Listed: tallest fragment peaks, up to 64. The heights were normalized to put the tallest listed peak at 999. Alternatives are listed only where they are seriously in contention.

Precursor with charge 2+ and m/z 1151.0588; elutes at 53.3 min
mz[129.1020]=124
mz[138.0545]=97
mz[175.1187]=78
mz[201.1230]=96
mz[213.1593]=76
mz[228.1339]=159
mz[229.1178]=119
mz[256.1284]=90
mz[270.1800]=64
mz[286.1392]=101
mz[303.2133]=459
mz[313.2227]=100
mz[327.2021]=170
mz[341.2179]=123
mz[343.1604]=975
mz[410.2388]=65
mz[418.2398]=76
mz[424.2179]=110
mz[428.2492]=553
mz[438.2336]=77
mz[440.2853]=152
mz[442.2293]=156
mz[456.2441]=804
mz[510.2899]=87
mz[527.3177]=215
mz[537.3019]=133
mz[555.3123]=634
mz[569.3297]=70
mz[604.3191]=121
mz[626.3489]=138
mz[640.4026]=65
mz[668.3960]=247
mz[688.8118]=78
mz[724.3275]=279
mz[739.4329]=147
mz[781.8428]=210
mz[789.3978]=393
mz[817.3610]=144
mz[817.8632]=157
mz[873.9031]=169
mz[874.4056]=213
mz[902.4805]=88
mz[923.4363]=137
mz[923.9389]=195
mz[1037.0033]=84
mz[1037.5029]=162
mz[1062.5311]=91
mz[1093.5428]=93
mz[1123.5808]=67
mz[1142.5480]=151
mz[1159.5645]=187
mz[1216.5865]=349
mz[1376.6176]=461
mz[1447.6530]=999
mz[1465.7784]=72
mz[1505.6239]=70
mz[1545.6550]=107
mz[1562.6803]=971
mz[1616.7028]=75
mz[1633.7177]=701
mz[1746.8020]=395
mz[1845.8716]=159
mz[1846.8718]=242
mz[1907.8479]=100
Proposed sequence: DLGGIVLAN(deam)AC(cam)GPC(cam)IGQWDRK (confidence 0.99)
PTMs: deamidation on N9, carbamidomethylation on C11 and carbamidomethylation on C14 | Elemental formula: C98H157N29O31S2 | Calculated mass: 2300.1042 Da | Intensity explained: 89% | Bond coverage: 17 of 20 | Species: Homo sapiens | Residues whose order the peaks leave open: P13-C14, G16-Q17, R20-K21
Ion assignments: {"303.2133": "y2", "418.2398": "y3", "604.3191": "y4", "789.3978": "y6", "902.4805": "y7", "1159.5645": "y9", "1216.5865": "y10", "1376.6176": "y11", "688.8118": "y11^2", "1447.6530": "y12", "724.3275": "y12^2", "1562.6803": "y13", "781.8428": "y13^2", "1633.7177": "y14", "817.3610": "y14^2", "1746.8020": "y15", "873.9031": "y15^2", "1845.8716": "y16", "923.4363": "y16^2", "1037.0033": "y19^2", "1093.5428": "y20^2", "229.1178": "b2", "286.1392": "b3", "343.1604": "b4", "456.2441": "b5", "555.3123": "b6", "668.3960": "b7", "739.4329": "b8", "1142.5480": "b12", "129.1020": "y1-H2O", "1545.6550": "y13-NH3", "1616.7028": "y14-NH3", "438.2336": "b5-H2O", "537.3019": "b6-H2O", "201.1230": "a2", "428.2492": "a5", "527.3177": "a6", "640.4026": "a7", "213.1593": "internal IV", "228.1339": "internal LGG", "270.1800": "internal GIV", "327.2021": "internal GGIV", "341.2179": "internal LGGI", "817.8632": "y14^2 M+1", "874.4056": "y15^2 M+1", "923.9389": "y16^2 M+1", "1037.5029": "y19^2 M+1", "1846.8718": "y16 M+1"}

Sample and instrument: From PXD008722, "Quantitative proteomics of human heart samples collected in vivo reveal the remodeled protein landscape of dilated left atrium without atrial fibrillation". Source organism: Homo sapiens. Recorded for this sample: material: right atrium biopsy; clinical group: mitral valve regurgitation; fraction: 12. Digestion of the proteins employed trypsin. The mass spectrometer used was Q Exactive, with HCD as the fragmentation method.